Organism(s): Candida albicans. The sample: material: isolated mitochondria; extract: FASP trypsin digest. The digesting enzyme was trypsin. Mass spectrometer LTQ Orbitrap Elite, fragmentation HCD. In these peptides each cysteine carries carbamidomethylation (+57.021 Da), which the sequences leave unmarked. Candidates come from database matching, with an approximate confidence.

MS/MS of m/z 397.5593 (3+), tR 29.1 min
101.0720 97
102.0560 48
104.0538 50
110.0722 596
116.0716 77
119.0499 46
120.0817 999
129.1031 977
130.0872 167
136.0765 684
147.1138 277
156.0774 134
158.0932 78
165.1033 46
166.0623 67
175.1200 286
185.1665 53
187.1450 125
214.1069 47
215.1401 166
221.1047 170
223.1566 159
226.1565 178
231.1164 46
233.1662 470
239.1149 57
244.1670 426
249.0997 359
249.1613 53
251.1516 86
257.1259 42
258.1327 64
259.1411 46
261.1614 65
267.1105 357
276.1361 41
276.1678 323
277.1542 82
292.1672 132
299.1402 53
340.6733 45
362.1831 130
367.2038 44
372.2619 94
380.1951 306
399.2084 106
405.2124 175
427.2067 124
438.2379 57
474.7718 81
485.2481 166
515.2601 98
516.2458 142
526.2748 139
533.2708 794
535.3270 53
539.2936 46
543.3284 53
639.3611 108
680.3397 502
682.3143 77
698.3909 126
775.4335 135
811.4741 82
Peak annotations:
| m/z | ion |
|---|---|
| 147.11 | y(1) |
| 244.17 | y(2) |
| 372.26 | y(3) |
| 535.33 | y(4) |
| 698.39 | y(5) |
| 811.47 | y(6) |
| 474.77 | y(7)^2+ |
| 539.29 | y(8)^2+ |
| 380.20 | b(3) |
| 129.10 | y(1)-H2O |
| 130.09 | y(1)-NH3 |
| 226.16 | y(2)-H2O |
| 362.18 | b(3)-H2O |
| 215.14 | a(2) |
| 102.06 | imm. E |
| 110.07 | imm. H |
| 136.08 | imm. Y |
Best match: LEHIYYKPK
How sure: 0.99
PTMs: none
Calculated mass: 1189.6495 Da
Cleavages seen: 8 of 8
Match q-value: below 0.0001
Species: Candida albicans
Neutral mass: 1189.656 Da